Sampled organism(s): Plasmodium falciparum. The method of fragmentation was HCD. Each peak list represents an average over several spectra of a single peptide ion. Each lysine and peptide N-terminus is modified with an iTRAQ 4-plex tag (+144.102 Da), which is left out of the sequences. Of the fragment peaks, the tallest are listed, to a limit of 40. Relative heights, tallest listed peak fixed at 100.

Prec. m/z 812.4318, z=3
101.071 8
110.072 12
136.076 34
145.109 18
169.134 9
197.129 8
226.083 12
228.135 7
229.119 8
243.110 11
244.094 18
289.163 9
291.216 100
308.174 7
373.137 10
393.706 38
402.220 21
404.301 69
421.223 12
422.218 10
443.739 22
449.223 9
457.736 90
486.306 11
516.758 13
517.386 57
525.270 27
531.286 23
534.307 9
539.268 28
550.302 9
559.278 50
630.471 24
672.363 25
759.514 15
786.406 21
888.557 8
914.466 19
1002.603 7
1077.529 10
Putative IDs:
#1 YNHINQYLNENEEILLK (0.99)
Calculated monoisotopic mass: 2434.2736 Da
Bond coverage: 14 of 16
Peaks accounted for: 291.216 [y1] | 404.301 [y2] | 517.386 [y3] | 630.471 [y4] | 759.514 [y5] | 888.557 [y6] | 1002.603 [y7] | 308.174 [b1] | 422.218 [b2] | 559.278 [b3] | 672.363 [b4] | 786.406 [b5] | 393.706 [b5^2] | 914.466 [b6] | 457.736 [b6^2] | 1077.529 [b7] | 539.268 [b7^2] | 449.223 [b6-NH3^2] | 531.286 [a3] | 226.083 [int NE-H2O] | 228.135 [int IN] | 243.110 [int NQ] | 244.094 [int NE] | 373.137 [int ENE] | 101.071 [Q immonium] | 110.072 [H immonium] | 136.076 [Y immonium] | 145.109 [whole tag]